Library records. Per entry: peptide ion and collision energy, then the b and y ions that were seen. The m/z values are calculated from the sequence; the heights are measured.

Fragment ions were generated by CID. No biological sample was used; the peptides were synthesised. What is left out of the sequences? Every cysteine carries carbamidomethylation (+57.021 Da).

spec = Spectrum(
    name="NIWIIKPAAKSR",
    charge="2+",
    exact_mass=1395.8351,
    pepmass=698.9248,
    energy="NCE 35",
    m_z=np.array([228.1343, 262.1510, 315.1901, 379.2376, 384.7420, 390.2459, 414.2136, 433.2683, 435.7796, 461.2831, 468.7869, 492.3217, 504.3055, 527.2977, 532.3202, 568.3530, 585.3613, 629.3729, 640.3817, 641.9033, 757.4679, 768.4767, 865.5294, 870.5519, 936.5665, 983.6360, 1007.6036, 1135.6986, 1169.7153, 1222.7307]),
    i=np.array([4, 2, 1, 2, 1, 3, 49, 1, 3, 3, 10, 5, 1, 38, 2, 5, 100, 92, 14, 9, 53, 1, 1, 68, 11, 35, 1, 3, 14, 1]),
    annotation=["b2", "y2", "y6^2", "y7^2", "b6^2", "y3", "b3", "b7^2", "y8^2", "y4", "b8^2", "y9^2", "b9^2", "b4", "y5", "b10^2", "y10^2", "y6", "b5", "y11^2", "y7", "b6", "b7", "y8", "b8", "y9", "b9", "b10", "y10", "b11"]
)

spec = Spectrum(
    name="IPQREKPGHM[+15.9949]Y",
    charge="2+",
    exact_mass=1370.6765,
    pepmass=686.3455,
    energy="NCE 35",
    m_z=np.array([310.6285, 329.1166, 339.2027, 439.1973, 466.1755, 495.3038, 517.2478, 522.2909, 523.1970, 581.2771, 595.8086, 620.2497, 624.3464, 629.8035, 748.3447, 752.4413, 849.4941, 877.3873, 906.5156, 1033.4884, 1043.5745, 1161.5470]),
    i=np.array([1, 7, 1, 3, 16, 9, 4, 32, 8, 6, 28, 70, 11, 42, 6, 100, 2, 2, 8, 1, 11, 2]),
    annotation=["y5^2", "y2", "b3", "y7^2", "y3", "b4", "y8^2", "b9^2", "y4", "y9^2", "b10^2", "y5", "b5", "y10^2", "y6", "b6", "b7", "y7", "b8", "y8", "b9", "y9"]
)

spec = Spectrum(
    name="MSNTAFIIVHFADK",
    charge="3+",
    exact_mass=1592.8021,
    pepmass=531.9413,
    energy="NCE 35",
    m_z=np.array([167.0921, 219.0798, 262.1397, 309.1557, 333.1227, 333.1768, 358.6899, 415.2320, 434.1704, 471.7740, 480.2453, 505.2075, 545.3082, 557.7893, 580.8268, 617.3042, 631.3235, 631.3506, 652.2759, 666.8421, 688.3721, 716.3726, 724.3556, 731.8881, 765.3600, 829.4567, 878.4440, 942.5407, 977.5125, 1089.6091, 1114.5714, 1160.6462, 1261.6398, 1261.6940]),
    i=np.array([1, 6, 3, 2, 16, 16, 3, 4, 3, 4, 5, 6, 4, 1, 15, 5, 12, 12, 4, 7, 50, 6, 9, 100, 2, 4, 2, 1, 1, 1, 1, 1, 1, 1]),
    annotation=["y3^2", "b2", "y2", "y5^2", "b3", "y3", "y6^2", "y7^2", "b4", "y8^2", "y4", "b5", "y9^2", "b10^2", "y10^2", "y5", "b11^2", "y11^2", "b6", "b12^2", "y12^2", "y6", "b13^2", "y13^2", "b7", "y7", "b8", "y8", "b9", "y9", "b10", "y10", "b11", "y11"]
)

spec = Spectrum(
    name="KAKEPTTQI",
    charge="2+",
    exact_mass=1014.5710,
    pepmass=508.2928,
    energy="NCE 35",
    m_z=np.array([200.1394, 229.1421, 260.1605, 277.6685, 328.1923, 328.2343, 361.2082, 378.7162, 442.7455, 444.2453, 457.2769, 462.2558, 554.3297, 559.3086, 655.3774, 688.3512, 756.4250, 816.4462, 884.4836, 887.4833]),
    i=np.array([13, 1, 23, 1, 23, 23, 24, 14, 100, 1, 58, 3, 3, 99, 22, 14, 67, 30, 17, 87]),
    annotation=["b2", "b4^2", "y2", "b5^2", "b6^2", "b3", "y3", "b7^2", "b8^2", "y8^2", "b4", "y4", "b5", "y5", "b6", "y6", "b7", "y7", "b8", "y8"]
)

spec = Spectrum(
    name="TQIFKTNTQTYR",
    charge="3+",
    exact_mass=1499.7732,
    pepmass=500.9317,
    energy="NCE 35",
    m_z=np.array([169.5948, 175.1190, 220.1186, 230.1135, 284.1479, 309.6841, 334.6718, 338.1823, 343.1976, 360.2080, 391.6932, 417.2294, 439.2299, 442.2170, 467.7533, 531.7825, 567.2885, 663.8381, 668.3362, 700.3701, 719.4086, 782.3792, 833.4516, 883.4268, 934.4993, 1011.5218, 1062.5579, 1158.5902]),
    i=np.array([1, 2, 1, 100, 1, 1, 4, 4, 22, 1, 1, 2, 19, 3, 10, 2, 12, 1, 6, 9, 1, 3, 4, 9, 1, 1, 1, 1]),
    annotation=["y2^2", "y1", "y3^2", "b2", "y4^2", "b5^2", "y5^2", "y2", "b3", "b6^2", "y6^2", "b7^2", "y3", "y7^2", "b8^2", "b9^2", "y4", "b11^2", "y5", "y11^2", "b6", "y6", "b7", "y7", "b8", "y8", "b9", "y9"]
)

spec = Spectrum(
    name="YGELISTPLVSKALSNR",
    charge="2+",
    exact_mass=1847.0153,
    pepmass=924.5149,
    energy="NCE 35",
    m_z=np.array([289.1619, 350.1347, 376.1939, 463.2187, 489.2780, 494.3009, 542.8273, 560.3151, 576.3028, 593.3511, 636.8671, 663.3348, 680.3796, 688.4100, 693.4092, 749.9512, 764.3825, 775.4421, 780.4376, 814.4725, 837.4590, 842.9832, 861.4352, 874.5105, 974.5193, 987.5945, 1073.5878, 1084.6473, 1160.6198, 1185.6949, 1272.7271, 1288.7147, 1359.7518, 1385.8110, 1472.8359, 1498.8951, 1559.8679, 1627.9377, 1673.9109]),
    i=np.array([1, 8, 4, 13, 3, 1, 4, 10, 6, 3, 7, 2, 1, 5, 6, 15, 4, 23, 2, 5, 1, 2, 1, 8, 1, 3, 2, 100, 1, 26, 67, 1, 3, 12, 3, 1, 1, 1, 1]),
    annotation=["y2", "b3", "y3", "b4", "y4", "y9^2", "y10^2", "y5", "b5", "y11^2", "y12^2", "b6", "b13^2", "y6", "y13^2", "y14^2", "b7", "y7", "b15^2", "y15^2", "b16^2", "y16^2", "b8", "y8", "b9", "y9", "b10", "y10", "b11", "y11", "y12", "b12", "b13", "y13", "b14", "y14", "b15", "y15", "b16"]
)

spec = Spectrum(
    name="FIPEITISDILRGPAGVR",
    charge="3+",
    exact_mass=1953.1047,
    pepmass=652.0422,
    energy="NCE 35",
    m_z=np.array([201.6266, 250.1530, 261.1598, 274.1874, 331.2088, 356.7143, 358.2125, 402.2459, 413.2563, 469.7983, 487.2551, 499.2987, 527.3118, 570.8278, 600.3392, 677.8937, 699.9032, 701.3868, 712.4213, 728.4139, 734.4357, 798.9570, 812.4589, 814.4709, 825.5054, 840.9696, 890.5038, 901.5029, 904.0255, 938.5894, 1016.5299, 1129.6140, 1140.6484, 1455.8206]),
    i=np.array([1, 1, 82, 1, 1, 7, 1, 1, 2, 10, 10, 6, 18, 100, 12, 57, 16, 8, 1, 5, 44, 13, 1, 76, 3, 2, 7, 4, 4, 1, 1, 1, 4, 1]),
    annotation=["y4^2", "y5^2", "b2", "y2", "y3", "y7^2", "b3", "y4", "y8^2", "y9^2", "b4", "y5", "y10^2", "y11^2", "b5", "y13^2", "b12^2", "b6", "y7", "b13^2", "y14^2", "y15^2", "b15^2", "b7", "y8", "b16^2", "b17^2", "b8", "y17^2", "y9", "b9", "b10", "y11", "b13"]
)

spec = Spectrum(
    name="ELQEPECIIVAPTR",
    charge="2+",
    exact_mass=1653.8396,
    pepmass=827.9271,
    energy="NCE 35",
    m_z=np.array([243.1339, 276.1666, 371.1925, 373.2194, 385.2502, 444.2565, 465.2655, 500.2351, 543.3250, 578.3132, 597.2878, 642.8345, 656.4090, 706.8638, 726.3304, 763.4058, 769.4930, 886.3611, 929.5237, 999.4452, 1058.5663, 1112.5293, 1155.6190, 1211.5977, 1282.6348, 1284.6616, 1379.6875, 1412.7202, 1480.7352, 1525.8043]),
    i=np.array([1, 1, 4, 45, 1, 75, 1, 14, 29, 10, 1, 3, 27, 16, 2, 1, 5, 2, 6, 9, 2, 15, 100, 39, 32, 19, 1, 1, 1, 1]),
    annotation=["b2", "y2", "b3", "y3", "y7^2", "y4", "y8^2", "b4", "y5", "y10^2", "b5", "y11^2", "y6", "y12^2", "b6", "y13^2", "y7", "b7", "y8", "b8", "y9", "b9", "y10", "b10", "b11", "y11", "b12", "y12", "b13", "y13"]
)

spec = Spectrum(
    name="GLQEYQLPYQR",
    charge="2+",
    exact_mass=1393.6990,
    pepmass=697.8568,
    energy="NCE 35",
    m_z=np.array([299.1714, 303.1775, 338.6925, 402.7218, 428.2140, 466.2408, 484.2534, 548.7747, 563.2936, 591.2773, 612.8040, 669.3461, 676.3777, 719.3359, 804.4363, 832.4199, 929.4727, 967.4996, 1092.5360, 1096.5422, 1220.5946, 1224.6007, 1337.6848]),
    i=np.array([2, 1, 1, 1, 4, 3, 1, 1, 100, 11, 13, 21, 31, 11, 21, 61, 2, 12, 2, 8, 5, 1, 1]),
    annotation=["b3", "y2", "y5^2", "y6^2", "b4", "y3", "y7^2", "y8^2", "y4", "b5", "y9^2", "y10^2", "y5", "b6", "y6", "b7", "b8", "y7", "b9", "y8", "b10", "y9", "y10"]
)

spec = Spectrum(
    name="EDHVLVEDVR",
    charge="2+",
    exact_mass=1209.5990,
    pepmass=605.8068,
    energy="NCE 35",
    m_z=np.array([175.1190, 245.0768, 274.1874, 347.1819, 382.1357, 389.2143, 415.2425, 469.2167, 481.2041, 483.7720, 518.2569, 541.2855, 594.2882, 617.3253, 693.3566, 730.4094, 822.3992, 829.4778, 937.4261, 966.5367, 1036.4945]),
    i=np.array([2, 1, 100, 1, 15, 6, 1, 1, 23, 47, 21, 11, 11, 29, 23, 71, 5, 21, 77, 1, 2]),
    annotation=["y1", "b2", "y2", "b6^2", "b3", "y3", "y7^2", "b8^2", "b4", "y8^2", "y4", "y9^2", "b5", "y5", "b6", "y6", "b7", "y7", "b8", "y8", "b9"]
)

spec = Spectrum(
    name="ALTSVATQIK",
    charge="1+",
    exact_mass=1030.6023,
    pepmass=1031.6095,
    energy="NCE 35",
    m_z=np.array([286.1761, 373.2082, 388.2554, 472.2766, 489.3031, 543.3137, 560.3402, 644.3614, 659.4086, 746.4407, 772.4199, 847.4883, 885.5040, 960.5724]),
    i=np.array([1, 2, 19, 25, 84, 26, 100, 24, 34, 52, 55, 56, 80, 6]),
    annotation=["b3", "b4", "y3", "b5", "y4", "b6", "y5", "b7", "y6", "y7", "b8", "y8", "b9", "y9"]
)

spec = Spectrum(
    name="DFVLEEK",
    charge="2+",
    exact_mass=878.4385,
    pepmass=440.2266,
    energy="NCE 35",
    m_z=np.array([147.1128, 259.6447, 263.1026, 276.1554, 309.1789, 362.1711, 382.7131, 405.1980, 475.2551, 518.2820, 604.2977, 617.3505, 733.3403, 764.4189]),
    i=np.array([1, 1, 51, 4, 1, 29, 1, 11, 5, 59, 3, 100, 2, 1]),
    annotation=["y1", "y4^2", "b2", "y2", "y5^2", "b3", "y6^2", "y3", "b4", "y4", "b5", "y5", "b6", "y6"]
)

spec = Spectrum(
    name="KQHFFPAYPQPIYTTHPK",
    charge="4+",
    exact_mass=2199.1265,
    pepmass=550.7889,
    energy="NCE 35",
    m_z=np.array([230.1237, 244.1656, 249.4659, 257.1608, 262.4746, 271.1477, 286.1537, 287.1606, 292.1635, 319.5115, 340.5081, 344.6819, 372.8590, 373.6952, 381.2245, 393.2083, 394.2197, 394.5486, 415.5452, 428.7269, 430.2372, 447.8961, 448.9031, 472.5821, 478.7636, 482.2722, 485.5908, 504.9330, 510.2585, 541.2881, 542.7929, 553.9558, 558.7849, 573.6278, 583.3198, 591.3193, 607.3104, 622.8142, 652.9967, 671.3406, 672.8510, 685.3476, 688.3566, 691.3511, 708.3695, 727.8826, 746.3832, 756.8959, 785.4093, 809.4142, 830.4301, 856.4464, 859.4672, 903.9643, 956.5200, 1019.5098, 1084.5786, 1181.6313, 1344.6947]),
    i=np.array([1, 3, 1, 1, 1, 1, 1, 1, 1, 1, 1, 50, 2, 11, 2, 5, 5, 5, 33, 9, 1, 12, 3, 1, 49, 6, 13, 79, 39, 9, 3, 1, 5, 3, 18, 8, 1, 92, 1, 19, 10, 3, 27, 2, 4, 31, 84, 100, 1, 3, 2, 2, 5, 1, 25, 6, 1, 1, 1]),
    annotation=["b5^3", "y2", "y6^3", "b2", "b6^3", "b4^2", "b7^3", "y7^3", "y5^2", "y8^3", "b8^3", "b5^2", "b9^3", "y6^2", "y3", "b6^2", "b3", "y10^3", "b10^3", "b7^2", "y7^2", "b11^3", "y11^3", "y12^3", "y8^2", "y4", "b12^3", "y13^3", "b8^2", "b4", "y9^2", "y14^3", "b9^2", "b14^3", "y5", "y10^2", "b15^3", "b10^2", "b16^3", "b11^2", "y11^2", "b17^3", "b5", "y17^3", "y12^2", "b12^2", "y6", "y13^2", "b6", "b13^2", "y14^2", "b7", "y7", "y15^2", "y8", "b8", "y9", "y10", "y11"]
)

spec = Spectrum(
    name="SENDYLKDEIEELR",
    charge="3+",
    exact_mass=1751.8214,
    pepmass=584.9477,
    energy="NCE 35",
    m_z=np.array([175.1190, 217.0819, 273.6477, 288.2030, 330.1898, 331.1248, 394.7111, 417.2456, 425.7007, 446.1518, 452.2245, 483.2142, 516.2720, 546.2882, 547.7355, 572.8140, 604.2775, 609.2151, 654.3457, 659.3723, 668.7988, 711.8592, 722.2991, 733.3201, 768.8807, 788.4149, 789.8621, 833.4020, 850.3941, 903.4418, 965.4211, 1031.5367, 1094.4636, 1144.6208, 1207.5477, 1336.5903, 1465.6329]),
    i=np.array([1, 9, 1, 5, 5, 1, 1, 8, 1, 4, 1, 2, 9, 40, 17, 20, 8, 2, 12, 12, 2, 15, 4, 3, 100, 1, 1, 2, 2, 2, 1, 1, 8, 1, 1, 1, 1]),
    annotation=["y1", "b2", "y4^2", "y2", "y5^2", "b3", "y6^2", "y3", "b7^2", "b4", "y7^2", "b8^2", "y8^2", "y4", "b9^2", "y9^2", "b10^2", "b5", "y10^2", "y5", "b11^2", "y11^2", "b6", "b12^2", "y12^2", "y6", "b13^2", "y13^2", "b7", "y7", "b8", "y8", "b9", "y9", "b10", "b11", "b12"]
)